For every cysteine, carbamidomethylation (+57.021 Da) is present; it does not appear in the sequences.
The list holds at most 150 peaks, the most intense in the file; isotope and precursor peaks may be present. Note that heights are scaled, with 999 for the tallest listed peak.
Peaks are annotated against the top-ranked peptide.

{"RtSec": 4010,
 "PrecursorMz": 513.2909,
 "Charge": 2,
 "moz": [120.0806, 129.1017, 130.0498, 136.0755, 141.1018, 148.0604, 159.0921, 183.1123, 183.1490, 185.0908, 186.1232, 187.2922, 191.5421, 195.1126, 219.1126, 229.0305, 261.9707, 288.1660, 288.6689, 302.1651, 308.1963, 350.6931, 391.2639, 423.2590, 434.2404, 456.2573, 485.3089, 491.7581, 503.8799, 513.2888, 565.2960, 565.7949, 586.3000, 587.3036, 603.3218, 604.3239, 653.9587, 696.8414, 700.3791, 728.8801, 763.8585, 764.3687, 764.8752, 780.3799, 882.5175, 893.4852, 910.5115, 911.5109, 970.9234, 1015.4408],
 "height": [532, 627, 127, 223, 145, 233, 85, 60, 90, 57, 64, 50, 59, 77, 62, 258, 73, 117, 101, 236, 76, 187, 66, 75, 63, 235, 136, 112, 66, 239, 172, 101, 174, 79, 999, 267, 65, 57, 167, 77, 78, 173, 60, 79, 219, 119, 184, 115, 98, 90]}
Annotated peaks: 423.2590 y4 | 456.2573 b4 | 603.3218 b5 +F | 302.1651 b5++ | 700.3791 b6 +P | 350.6931 b6++ | 910.5115 b8 +PL | 308.1963 y3-H2O | 586.3000 b5-NH3 | 893.4852 b8-NH3 | 882.5175 a8 | 513.2888 precursor++ | 195.1126 PP internal | 120.0806 immonium F | 587.3036 b5-NH3 M+1 | 604.3239 b5 M+1 | 911.5109 b8 M+1
Peptide: KVNNFPPLP
Confidence: 99%
Next best: n/a
Molecular formula: C49H76N12O12; Theoretical neutral mass: 1024.5706 Da; Precursor error: -3.2 ppm; Bond coverage: 4 of 8; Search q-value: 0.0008; Protein: Secretory carrier-associated membrane protein 5 (SCAMP5, Q8TAC9); Residues: 4-12; Measured neutral mass: 1024.567 Da

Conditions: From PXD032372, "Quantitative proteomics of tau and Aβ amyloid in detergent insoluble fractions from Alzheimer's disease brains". This one is from Homo sapiens. The sample: material: frontal cortex; clinical group: Alzheimer's disease. The proteins were cleaved with Lys-N. These are HCD spectra acquired on Orbitrap Eclipse.